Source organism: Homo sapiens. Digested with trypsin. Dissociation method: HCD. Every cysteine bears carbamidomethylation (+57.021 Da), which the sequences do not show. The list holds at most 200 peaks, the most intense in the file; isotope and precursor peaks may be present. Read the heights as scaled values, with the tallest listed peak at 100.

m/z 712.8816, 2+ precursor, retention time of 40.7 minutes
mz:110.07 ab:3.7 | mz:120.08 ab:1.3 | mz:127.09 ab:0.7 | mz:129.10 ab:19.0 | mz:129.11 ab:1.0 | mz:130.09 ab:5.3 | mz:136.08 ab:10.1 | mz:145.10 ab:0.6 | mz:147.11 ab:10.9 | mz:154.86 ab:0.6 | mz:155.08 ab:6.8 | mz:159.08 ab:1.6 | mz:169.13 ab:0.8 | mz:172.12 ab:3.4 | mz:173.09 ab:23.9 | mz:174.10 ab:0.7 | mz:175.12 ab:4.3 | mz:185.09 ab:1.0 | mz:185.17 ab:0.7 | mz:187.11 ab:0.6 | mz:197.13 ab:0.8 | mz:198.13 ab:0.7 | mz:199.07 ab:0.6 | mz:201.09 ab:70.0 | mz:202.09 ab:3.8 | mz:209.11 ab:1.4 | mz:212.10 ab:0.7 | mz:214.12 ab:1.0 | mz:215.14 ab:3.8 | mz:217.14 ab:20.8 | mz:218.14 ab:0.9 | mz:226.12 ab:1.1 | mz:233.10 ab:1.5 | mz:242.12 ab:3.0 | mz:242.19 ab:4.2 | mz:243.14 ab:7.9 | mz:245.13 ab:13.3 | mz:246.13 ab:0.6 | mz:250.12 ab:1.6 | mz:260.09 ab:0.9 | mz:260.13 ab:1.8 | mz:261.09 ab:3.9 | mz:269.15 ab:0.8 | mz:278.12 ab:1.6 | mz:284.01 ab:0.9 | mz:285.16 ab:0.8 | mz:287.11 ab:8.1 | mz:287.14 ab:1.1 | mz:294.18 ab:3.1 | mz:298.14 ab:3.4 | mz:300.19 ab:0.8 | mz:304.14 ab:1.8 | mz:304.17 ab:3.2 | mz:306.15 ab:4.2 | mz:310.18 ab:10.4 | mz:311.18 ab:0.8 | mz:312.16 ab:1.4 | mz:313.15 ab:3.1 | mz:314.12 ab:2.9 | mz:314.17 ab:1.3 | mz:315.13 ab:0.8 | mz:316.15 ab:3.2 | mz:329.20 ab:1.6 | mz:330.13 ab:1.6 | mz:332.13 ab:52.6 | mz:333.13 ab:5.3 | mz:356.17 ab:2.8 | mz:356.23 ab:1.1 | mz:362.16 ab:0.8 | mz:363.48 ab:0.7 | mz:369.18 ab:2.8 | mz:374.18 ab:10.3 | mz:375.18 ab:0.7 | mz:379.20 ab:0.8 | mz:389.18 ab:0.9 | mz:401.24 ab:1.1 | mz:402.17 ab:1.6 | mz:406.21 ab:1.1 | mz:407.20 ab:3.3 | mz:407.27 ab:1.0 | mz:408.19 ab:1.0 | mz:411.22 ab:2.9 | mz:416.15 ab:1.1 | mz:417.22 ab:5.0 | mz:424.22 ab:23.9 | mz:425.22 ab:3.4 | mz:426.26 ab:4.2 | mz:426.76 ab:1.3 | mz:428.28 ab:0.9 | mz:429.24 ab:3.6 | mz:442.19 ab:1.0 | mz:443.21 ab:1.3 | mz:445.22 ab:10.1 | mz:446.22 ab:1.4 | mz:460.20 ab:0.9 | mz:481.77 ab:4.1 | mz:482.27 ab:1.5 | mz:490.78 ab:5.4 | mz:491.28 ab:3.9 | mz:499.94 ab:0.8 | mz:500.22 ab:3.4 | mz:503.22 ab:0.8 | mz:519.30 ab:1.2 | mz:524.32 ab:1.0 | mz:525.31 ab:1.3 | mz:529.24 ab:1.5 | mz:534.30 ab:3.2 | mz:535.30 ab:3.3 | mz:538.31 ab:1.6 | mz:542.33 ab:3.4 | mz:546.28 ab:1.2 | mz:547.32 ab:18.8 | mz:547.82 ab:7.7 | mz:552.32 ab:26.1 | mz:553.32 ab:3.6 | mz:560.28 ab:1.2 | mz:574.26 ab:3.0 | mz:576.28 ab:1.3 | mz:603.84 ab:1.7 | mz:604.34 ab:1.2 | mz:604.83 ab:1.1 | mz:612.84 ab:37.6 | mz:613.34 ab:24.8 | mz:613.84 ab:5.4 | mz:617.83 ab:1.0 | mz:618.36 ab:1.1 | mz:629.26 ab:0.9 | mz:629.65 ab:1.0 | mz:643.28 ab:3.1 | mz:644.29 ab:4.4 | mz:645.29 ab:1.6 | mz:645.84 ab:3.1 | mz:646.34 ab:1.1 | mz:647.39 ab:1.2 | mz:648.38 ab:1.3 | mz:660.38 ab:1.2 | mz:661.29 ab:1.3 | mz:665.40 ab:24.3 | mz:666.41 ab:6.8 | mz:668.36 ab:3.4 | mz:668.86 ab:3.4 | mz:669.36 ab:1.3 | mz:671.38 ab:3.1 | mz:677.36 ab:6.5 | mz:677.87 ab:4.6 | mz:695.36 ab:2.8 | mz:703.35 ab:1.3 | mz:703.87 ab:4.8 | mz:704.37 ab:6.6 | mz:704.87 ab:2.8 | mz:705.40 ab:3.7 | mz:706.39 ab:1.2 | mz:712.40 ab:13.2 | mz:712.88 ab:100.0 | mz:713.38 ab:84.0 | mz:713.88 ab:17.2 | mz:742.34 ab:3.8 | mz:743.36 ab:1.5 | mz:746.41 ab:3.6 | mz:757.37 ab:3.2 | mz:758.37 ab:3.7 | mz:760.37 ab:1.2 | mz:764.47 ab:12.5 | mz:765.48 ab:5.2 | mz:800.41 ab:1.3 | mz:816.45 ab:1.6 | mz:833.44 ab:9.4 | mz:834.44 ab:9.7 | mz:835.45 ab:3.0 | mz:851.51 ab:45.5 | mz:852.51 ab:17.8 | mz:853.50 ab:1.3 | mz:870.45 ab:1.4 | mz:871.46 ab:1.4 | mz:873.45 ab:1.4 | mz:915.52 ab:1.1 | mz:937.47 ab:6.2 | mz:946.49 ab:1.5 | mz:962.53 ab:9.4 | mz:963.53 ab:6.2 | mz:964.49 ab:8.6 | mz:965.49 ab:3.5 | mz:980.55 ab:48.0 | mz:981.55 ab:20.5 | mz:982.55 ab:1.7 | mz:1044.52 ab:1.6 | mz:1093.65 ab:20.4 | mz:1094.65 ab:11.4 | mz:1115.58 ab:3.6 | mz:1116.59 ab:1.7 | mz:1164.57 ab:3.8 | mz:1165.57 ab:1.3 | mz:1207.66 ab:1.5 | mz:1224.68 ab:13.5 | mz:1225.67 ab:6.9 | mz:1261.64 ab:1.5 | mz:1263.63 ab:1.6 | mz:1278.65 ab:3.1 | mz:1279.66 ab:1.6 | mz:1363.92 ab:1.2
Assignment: AEMLESVIKNYK
Posterior probability: 99%
Mass error: +7.4 ppm; Explained intensity: 79%; Backbone bonds with an ion: 11 of 11
Marked peaks: [(147.11, "y1 +K"), (310.18, "y2 +Y"), (424.22, "y3 +N"), (552.32, "y4 +K"), (665.40, "y5 +I"), (764.47, "y6 +V"), (851.51, "y7 +S"), (426.26, "y7 2+"), (980.55, "y8 +E"), (490.78, "y8 2+"), (547.32, "y9 2+ +L"), (1224.68, "y10 +M"), (612.84, "y10 2+"), (677.36, "y11 2+ +E"), (201.09, "b2 +AE"), (332.13, "b3 +M"), (445.22, "b4 +L"), (574.26, "b5 +E"), (661.29, "b6 +S"), (873.45, "b8 +VI"), (1115.58, "b10 +KN"), (1278.65, "b11 +Y"), (129.10, "y1-H2O"), (130.09, "y1-NH3"), (406.21, "y3-H2O"), (407.20, "y3-NH3"), (534.30, "y4-H2O"), (535.30, "y4-NH3"), (648.38, "y5-NH3"), (962.53, "y8-H2O"), (481.77, "y8-H2O 2+"), (538.31, "y9-H2O 2+"), (1207.66, "y10-NH3"), (603.84, "y10-H2O 2+"), (668.36, "y11-H2O 2+"), (314.12, "b3-H2O"), (643.28, "b6-H2O"), (742.34, "b7-H2O"), (173.09, "a2"), (304.14, "a3"), (417.22, "a4"), (704.37, "p-NH3 2+"), (712.88, "p 2+"), (187.11, "internal-SV"), (215.14, "internal-LE-CO"), (217.14, "internal-ML-CO"), (233.10, "internal-EM-CO"), (242.19, "internal-IK"), (243.14, "internal-LE"), (245.13, "internal-ML"), (250.12, "internal-NY-CO"), (261.09, "internal-EM"), (278.12, "internal-NY"), (298.14, "internal-ESV-H2O"), (300.19, "internal-SVI"), (316.15, "internal-ESV"), (356.17, "internal-EML-H2O"), (374.18, "internal-EML"), (429.24, "internal-LESV"), (503.22, "internal-EMLE"), (519.30, "internal-IKNY"), (136.08, "imm. Y"), (174.10, "a2 13C"), (202.09, "b2 13C"), (218.14, "internal-ML-CO 13C"), (246.13, "internal-ML 13C"), (311.18, "y2 13C"), (333.13, "b3 13C"), (375.18, "internal-EML 13C"), (425.22, "y3 13C"), (426.76, "y7 2+ 13C"), (446.22, "b4 13C"), (482.27, "y8-H2O 2+ 13C"), (491.28, "y8 2+ 13C"), (547.82, "y9 2+ 13C"), (553.32, "y4 13C"), (613.34, "y10 2+ 13C"), (666.41, "y5 13C"), (668.86, "y11-H2O 2+ 13C"), (669.36, "y11-H2O 2+ 13C2"), (677.87, "y11 2+ 13C"), (704.87, "p-NH3 2+ 13C"), (713.38, "p 2+ 13C"), (713.88, "p 2+ 13C2"), (765.48, "y6 13C"), (852.51, "y7 13C"), (963.53, "y8-H2O 13C"), (981.55, "y8 13C"), (982.55, "y8 13C2"), (1116.59, "b10 13C"), (1225.67, "y10 13C"), (1279.66, "b11 13C")]